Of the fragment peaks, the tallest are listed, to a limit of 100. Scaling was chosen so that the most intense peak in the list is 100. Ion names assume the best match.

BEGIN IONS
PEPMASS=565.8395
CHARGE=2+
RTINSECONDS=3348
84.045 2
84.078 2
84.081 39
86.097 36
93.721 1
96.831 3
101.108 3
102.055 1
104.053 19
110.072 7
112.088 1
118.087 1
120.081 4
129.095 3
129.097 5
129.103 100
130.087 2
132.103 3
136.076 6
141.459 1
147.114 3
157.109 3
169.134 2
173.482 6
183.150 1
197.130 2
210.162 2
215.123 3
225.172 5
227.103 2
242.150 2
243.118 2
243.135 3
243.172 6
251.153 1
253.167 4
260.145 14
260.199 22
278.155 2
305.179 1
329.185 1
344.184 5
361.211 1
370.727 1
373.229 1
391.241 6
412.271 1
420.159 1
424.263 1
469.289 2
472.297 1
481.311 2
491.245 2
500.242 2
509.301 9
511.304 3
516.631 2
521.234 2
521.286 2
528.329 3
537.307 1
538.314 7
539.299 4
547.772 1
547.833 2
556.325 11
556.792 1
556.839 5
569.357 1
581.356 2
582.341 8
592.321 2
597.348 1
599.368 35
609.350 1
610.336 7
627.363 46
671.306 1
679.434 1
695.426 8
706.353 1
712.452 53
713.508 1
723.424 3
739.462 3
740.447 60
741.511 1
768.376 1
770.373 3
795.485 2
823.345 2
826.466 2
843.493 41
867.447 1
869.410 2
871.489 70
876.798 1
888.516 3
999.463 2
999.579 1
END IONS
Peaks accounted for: 132.103 [y1] | 260.199 [y2] | 391.241 [y3] | 412.271 [b4] | 469.289 [b5] | 556.325 [b6] | 627.363 [b7] | 740.447 [b8] | 370.727 [b8++] | 871.489 [b9] | 999.579 [b10] | 243.172 [y2-NH3] | 373.229 [y3-H2O] | 253.167 [b2-NH3] | 538.314 [b6-H2O] | 539.299 [b6-NH3] | 609.350 [b7-H2O] | 610.336 [b7-NH3] | 305.179 [b7-H2O++] | 723.424 [b8-NH3] | 528.329 [a6] | 599.368 [a7] | 712.452 [a8] | 843.493 [a9] | 556.839 [p-H2O++] | 260.145 [int(MK)] | 329.185 [int(GSAI)] | 84.081 [imm. K-NH3] | 86.097 [imm. L/I] | 101.108 [imm. K] | 104.053 [imm. M] | 112.088 [imm. R-NH3]
Ranking: {"RLAAGSAIMKL": 0.99}
Modified residues: none | Calculated monoisotopic mass: 1129.6641 Da | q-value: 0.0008 | From protein: Sister chromatid cohesion protein PDS5 homolog A (PDS5A, Q29RF7) | Protein's organism: Homo sapiens | Neutral mass: 1129.664 Da

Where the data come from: Sample from Homo sapiens. Sample details: run type: fraction series; strain: SK-N-MC expressing HLA-A*02:01; material: cells; health: Ewing sarcoma; treatment: interferon gamma; dose: 100 IU/mL; time: 24 h; extract: HLA class I peptides (bb7.2 immunoprecipitation); fraction: 2. Note that the peptides were measured with no protease digestion. Recorded with HCD fragmentation (instrument: Orbitrap Fusion).